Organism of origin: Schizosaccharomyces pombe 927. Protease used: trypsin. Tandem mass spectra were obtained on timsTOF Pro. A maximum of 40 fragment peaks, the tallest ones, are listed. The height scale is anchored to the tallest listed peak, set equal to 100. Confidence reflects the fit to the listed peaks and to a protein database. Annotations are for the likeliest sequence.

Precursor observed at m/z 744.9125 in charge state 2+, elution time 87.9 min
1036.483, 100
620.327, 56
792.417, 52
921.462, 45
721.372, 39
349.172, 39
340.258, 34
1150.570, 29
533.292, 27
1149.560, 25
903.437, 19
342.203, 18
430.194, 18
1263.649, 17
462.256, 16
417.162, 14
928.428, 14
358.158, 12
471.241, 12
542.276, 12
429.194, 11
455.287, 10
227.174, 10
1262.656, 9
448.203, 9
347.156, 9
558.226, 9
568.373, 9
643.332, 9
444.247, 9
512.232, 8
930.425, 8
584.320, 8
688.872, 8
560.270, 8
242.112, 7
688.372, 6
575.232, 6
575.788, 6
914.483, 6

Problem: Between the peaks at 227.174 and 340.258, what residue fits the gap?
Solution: The peaks are 113.084 apart, matching leucine or isoleucine (L/I) with residue mass 113.084.

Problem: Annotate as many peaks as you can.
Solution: 227.174: b2, 340.258: b3, 342.203: int(LLD), 349.172: y3, 417.162: int(DEAT), 444.247: y4-H2O, 455.287: int(LLLD), 462.256: y4, 533.292: y5, 568.373: b5, 620.327: y6, 688.372: y13^2, 688.872: y13^2 iso1, 721.372: y7, 792.417: y8, 903.437: y9-H2O, 921.462: y9, 1036.483: y10, 1149.560: y11, 1150.570: y11 iso1, 1262.656: y12

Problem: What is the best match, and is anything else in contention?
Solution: ILLLDEATSALDSK
Posterior probability: 0.99

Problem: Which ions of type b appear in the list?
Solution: b2, b3 and b5.

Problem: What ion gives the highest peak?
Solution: What appears at m/z 1036.483 is y10, namely the last 10 residues (DEATSALDSK), charge 1+.

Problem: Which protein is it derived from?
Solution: Leptomycin B resistance protein pmd1 (pmd1, P36619), residues 588 to 601.

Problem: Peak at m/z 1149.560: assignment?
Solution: The identity of the m/z 1149.560 peak is y11: the last 11 residues (LDEATSALDSK), charge 1+.